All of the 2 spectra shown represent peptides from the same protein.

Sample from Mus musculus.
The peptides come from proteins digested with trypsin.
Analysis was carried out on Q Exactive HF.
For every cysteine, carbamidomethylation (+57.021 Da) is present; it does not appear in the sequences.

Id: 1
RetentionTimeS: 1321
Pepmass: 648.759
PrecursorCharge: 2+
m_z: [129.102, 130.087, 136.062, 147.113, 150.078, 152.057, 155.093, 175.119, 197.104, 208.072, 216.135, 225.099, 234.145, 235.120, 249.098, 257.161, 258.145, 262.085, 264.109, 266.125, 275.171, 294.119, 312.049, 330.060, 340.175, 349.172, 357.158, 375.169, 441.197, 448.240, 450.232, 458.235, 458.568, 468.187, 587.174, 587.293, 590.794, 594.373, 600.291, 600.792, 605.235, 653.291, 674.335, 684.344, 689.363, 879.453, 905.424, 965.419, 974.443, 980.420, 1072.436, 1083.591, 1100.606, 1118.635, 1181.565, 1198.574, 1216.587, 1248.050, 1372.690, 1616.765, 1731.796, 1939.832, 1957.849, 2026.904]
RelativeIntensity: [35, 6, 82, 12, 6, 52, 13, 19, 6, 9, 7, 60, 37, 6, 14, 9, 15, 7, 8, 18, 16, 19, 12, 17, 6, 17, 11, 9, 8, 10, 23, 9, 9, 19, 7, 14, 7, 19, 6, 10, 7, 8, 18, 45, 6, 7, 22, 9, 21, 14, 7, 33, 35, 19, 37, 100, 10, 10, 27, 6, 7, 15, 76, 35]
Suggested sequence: SHS(+79.97)GSSPEVDSK
Est. probability: 98%
Annotation: y(1)-H2O 129.102; y(1)-NH3 130.087; y(1) 147.113; a(2) 197.104; y(2)-H2O 216.135; b(2) 225.099; y(2) 234.145; b(3)-H3PO4 294.119; y(3) 349.172; int. PEVD 441.197; y(4) 448.240; y(6) 674.335; y(9) 905.424; y(10)-H3PO4 974.443

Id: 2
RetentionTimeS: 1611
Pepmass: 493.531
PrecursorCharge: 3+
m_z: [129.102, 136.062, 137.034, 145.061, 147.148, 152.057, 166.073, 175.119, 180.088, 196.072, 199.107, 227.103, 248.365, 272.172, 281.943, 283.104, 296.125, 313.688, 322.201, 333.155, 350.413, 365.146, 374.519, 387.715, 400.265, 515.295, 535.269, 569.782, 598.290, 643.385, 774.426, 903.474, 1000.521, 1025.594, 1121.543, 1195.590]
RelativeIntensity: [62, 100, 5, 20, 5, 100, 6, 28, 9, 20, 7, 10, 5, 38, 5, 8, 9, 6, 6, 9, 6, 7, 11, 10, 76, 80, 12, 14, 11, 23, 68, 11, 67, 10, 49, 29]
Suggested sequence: SGS(+79.97)S(+79.97)PEMKDKPR
Est. probability: 90%
Not ruled out: S(+79.97)GSS(+79.97)PEMKDKPR, probability 5%
The peaks do not settle the modification site.
Annotation for the first candidate: b(2) 145.061; y(1) 175.119; int. PE-CO 199.107; int. PE 227.103; y(2) 272.172; y(5)-NH3++ 313.688; y(5)++ 322.201; y(6)++ 387.715; y(3) 400.265; y(4) 515.295; y(9)-H3PO4++ 535.269; y(5) 643.385; y(6) 774.426; y(7) 903.474; y(8) 1000.521

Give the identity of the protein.
Serine/arginine repetitive matrix protein 2 (Srrm2, Q8BTI8).